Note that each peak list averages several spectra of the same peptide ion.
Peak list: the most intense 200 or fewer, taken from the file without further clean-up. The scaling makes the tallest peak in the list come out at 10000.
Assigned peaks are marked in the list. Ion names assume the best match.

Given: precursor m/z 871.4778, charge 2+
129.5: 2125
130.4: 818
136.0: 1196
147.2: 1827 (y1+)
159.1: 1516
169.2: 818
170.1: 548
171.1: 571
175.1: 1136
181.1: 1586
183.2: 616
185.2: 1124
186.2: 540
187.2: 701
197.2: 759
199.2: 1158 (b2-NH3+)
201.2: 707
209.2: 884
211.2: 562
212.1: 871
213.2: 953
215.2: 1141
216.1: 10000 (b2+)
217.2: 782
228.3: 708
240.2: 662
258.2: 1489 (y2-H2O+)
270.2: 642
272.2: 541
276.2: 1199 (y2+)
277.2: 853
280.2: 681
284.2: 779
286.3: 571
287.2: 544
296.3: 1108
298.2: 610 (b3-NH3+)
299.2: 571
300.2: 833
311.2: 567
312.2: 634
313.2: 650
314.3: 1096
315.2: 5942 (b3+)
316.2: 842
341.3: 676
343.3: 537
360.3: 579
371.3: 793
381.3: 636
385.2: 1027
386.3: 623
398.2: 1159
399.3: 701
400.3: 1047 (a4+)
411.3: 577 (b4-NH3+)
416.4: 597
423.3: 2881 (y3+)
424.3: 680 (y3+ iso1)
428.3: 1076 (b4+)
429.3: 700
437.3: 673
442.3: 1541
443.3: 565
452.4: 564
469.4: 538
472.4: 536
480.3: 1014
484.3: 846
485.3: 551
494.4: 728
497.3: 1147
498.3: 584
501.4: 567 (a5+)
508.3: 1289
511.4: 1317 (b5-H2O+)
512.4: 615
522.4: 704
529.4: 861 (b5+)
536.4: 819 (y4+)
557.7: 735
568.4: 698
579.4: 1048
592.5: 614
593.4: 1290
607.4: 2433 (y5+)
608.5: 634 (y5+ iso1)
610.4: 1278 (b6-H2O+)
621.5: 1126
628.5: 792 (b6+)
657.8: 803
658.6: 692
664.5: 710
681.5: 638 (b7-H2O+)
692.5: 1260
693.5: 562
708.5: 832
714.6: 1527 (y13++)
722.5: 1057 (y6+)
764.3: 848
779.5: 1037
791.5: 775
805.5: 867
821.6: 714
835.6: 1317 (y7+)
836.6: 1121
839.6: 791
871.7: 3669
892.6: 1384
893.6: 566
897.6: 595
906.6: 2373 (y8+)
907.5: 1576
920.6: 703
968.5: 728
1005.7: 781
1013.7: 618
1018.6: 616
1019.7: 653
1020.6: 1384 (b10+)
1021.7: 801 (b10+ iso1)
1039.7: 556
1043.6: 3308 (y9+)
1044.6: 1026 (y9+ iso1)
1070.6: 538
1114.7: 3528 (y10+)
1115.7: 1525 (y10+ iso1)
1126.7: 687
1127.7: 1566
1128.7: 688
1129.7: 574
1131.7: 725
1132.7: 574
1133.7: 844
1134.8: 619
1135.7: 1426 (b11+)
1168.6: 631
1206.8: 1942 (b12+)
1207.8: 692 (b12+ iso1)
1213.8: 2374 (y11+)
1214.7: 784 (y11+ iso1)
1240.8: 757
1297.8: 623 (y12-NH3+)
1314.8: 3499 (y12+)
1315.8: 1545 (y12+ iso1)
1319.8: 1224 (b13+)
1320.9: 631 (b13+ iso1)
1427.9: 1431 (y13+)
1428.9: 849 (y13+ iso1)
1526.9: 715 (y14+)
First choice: SQVITVAHALDAIFEK
Estimated confidence: 99%
Modified residues: none | Explained intensity: 45% | Bonds covered: 14 of 15 | Order taken from the database: S1-Q2

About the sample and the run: The biological material was derived from Zea mays. Spectra were acquired by HCD fragmentation. Fragment m/z values are accurate only to about 0.5.